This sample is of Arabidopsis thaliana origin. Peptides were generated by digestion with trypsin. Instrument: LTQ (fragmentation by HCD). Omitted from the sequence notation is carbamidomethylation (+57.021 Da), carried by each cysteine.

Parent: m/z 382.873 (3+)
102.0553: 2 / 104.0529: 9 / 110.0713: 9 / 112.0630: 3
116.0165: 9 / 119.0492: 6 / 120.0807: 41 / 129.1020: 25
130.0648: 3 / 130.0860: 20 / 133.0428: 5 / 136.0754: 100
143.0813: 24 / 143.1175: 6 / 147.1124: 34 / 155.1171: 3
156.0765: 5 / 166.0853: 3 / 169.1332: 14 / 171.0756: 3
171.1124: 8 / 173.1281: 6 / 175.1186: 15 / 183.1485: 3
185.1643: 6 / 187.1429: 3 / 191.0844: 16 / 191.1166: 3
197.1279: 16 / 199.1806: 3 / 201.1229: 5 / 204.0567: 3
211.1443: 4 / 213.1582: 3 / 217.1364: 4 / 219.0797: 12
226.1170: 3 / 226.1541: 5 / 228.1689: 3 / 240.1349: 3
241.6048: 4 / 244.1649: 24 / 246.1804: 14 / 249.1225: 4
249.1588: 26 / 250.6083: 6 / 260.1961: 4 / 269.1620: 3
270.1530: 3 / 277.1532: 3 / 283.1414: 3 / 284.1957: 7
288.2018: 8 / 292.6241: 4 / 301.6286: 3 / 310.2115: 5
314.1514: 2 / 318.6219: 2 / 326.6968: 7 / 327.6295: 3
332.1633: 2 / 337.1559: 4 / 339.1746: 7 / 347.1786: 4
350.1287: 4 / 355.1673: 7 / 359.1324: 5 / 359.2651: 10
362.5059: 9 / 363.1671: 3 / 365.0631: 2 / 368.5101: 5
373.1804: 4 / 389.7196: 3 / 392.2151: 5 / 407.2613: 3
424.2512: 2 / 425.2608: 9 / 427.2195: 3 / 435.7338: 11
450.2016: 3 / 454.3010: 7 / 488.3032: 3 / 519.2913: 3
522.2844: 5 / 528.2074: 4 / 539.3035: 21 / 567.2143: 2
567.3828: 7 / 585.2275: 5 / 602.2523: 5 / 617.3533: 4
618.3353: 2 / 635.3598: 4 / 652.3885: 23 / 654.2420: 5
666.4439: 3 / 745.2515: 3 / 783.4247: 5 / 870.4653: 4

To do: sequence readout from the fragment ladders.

Precursor (3+) at m/z 382.873: neutral mass 1145.597 Da.

Series: y; read from: C-terminus; start: water plus a proton (19.018):
y1 175.1186: +156.1008 = R
y2 288.2018: +113.0832 = L/I
y3 425.2608: +137.0590 = H
y4 539.3035: +114.0427 = N
y5 652.3885: +113.0850 = L/I
y6 783.4247: +131.0362 = M
y7 870.4653: +87.0406 = S
Taking the last y ion from MH+ leaves 276.14 = a gap that could be L/I + Y

Sequence with mass gaps: [gap 276.14]SMLNHLR. L is written for L/I.

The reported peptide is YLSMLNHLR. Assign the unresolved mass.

276.14: YL, 276.147 by calculation
The peptide's calculated mass is 1145.602 Da.

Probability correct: 0.99
Annotation: 175.1186 is y1, 288.2018 is y2, 425.2608 is y3, 539.3035 is y4, 270.1530 is y4^2, 652.3885 is y5, 326.6968 is y5^2, 783.4247 is y6, 392.2151 is y6^2, 870.4653 is y7, 435.7338 is y7^2, 277.1532 is b2, 522.2844 is y4-17, 635.3598 is y5-17, 427.2195 is y7-17^2, 249.1588 is a2, 314.1514 is LSM-18 internal, 332.1633 is LSM internal, 104.0529 is immonium M, 110.0713 is immonium H, 136.0754 is immonium Y